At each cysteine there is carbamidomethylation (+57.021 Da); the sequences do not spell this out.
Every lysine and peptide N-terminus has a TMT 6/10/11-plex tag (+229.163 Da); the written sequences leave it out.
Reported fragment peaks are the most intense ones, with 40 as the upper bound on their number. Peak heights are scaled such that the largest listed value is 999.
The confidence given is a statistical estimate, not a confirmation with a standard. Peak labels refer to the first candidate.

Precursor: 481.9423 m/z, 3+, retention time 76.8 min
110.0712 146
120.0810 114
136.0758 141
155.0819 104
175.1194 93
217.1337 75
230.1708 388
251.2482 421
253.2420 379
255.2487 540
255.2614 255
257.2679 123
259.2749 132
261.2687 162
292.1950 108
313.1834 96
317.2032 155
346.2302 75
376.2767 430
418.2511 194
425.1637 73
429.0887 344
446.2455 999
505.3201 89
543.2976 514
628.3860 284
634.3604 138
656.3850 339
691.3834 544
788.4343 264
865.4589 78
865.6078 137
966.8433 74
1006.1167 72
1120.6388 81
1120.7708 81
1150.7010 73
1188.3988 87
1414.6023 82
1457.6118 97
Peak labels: 376.2767 y1, 505.3201 y2, 634.3604 y3, 691.3834 y4, 788.4343 y5, 317.2032 b1, 446.2455 b2, 543.2976 b3, 656.3850 b4, 418.2511 a2, 628.3860 a4, 155.0819 internal-PG, 230.1708 intact tag
Peptide: SEPLPGEEK, 99%
PTMs: only the fixed ones; Chemical formula: C58[13C]8H108N12[15N]2O21; Precursor error: +1.9 ppm; Explained intensity: 52%; Bonds covered: 8 of 8; Residues whose order the peaks leave open: none

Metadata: The sample derives from Cyprinodon variegatus. Recorded for this sample: run type: fraction series; material: liver; sex: male; TMT mix: 5 ethinyl estradiol 100 ng/L pools and 5 solvent control (DMSO) pools; time: 7 days exposure. Digestion was done with trypsin. Source instrument: LTQ Orbitrap Elite.